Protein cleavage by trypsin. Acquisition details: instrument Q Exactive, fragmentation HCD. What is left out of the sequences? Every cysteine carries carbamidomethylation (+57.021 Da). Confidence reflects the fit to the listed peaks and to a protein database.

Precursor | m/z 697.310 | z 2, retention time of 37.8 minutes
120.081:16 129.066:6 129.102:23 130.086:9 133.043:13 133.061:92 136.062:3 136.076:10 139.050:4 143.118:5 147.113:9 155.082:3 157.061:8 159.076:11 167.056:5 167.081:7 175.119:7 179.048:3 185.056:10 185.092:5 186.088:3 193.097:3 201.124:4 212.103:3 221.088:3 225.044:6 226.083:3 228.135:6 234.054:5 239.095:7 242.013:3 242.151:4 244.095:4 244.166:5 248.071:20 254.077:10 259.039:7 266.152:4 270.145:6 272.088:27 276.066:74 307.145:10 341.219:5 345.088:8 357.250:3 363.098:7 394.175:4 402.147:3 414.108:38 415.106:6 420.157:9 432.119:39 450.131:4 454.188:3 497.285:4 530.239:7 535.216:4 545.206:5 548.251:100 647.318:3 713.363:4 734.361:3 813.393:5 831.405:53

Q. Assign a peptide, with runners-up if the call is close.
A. DCSSIPSVPGSCK [very strong, 99%]

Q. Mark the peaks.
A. 147.113: y1; 307.145: y2; 394.175: y3; 548.251: y5; 647.318: y6; 734.361: y7; 831.405: y8; 276.066: b2; 363.098: b3; 450.131: b4; 129.102: y1-18; 130.086: y1-17; 530.239: y5-18; 813.393: y8-18; 345.088: b3-18; 432.119: b4-18; 545.206: b5-18; 248.071: a2; 155.082: int PG; 167.081: int PS-18; 185.092: int PS; 201.124: int SI; 402.147: int PGSC; 133.043: imm. C(cam)

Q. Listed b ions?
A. b2, b3 and b4.

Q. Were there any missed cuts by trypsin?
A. There are none.

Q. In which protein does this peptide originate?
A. Ephrin type-B receptor 2 (EPHB2, P29323), residues 96 to 108.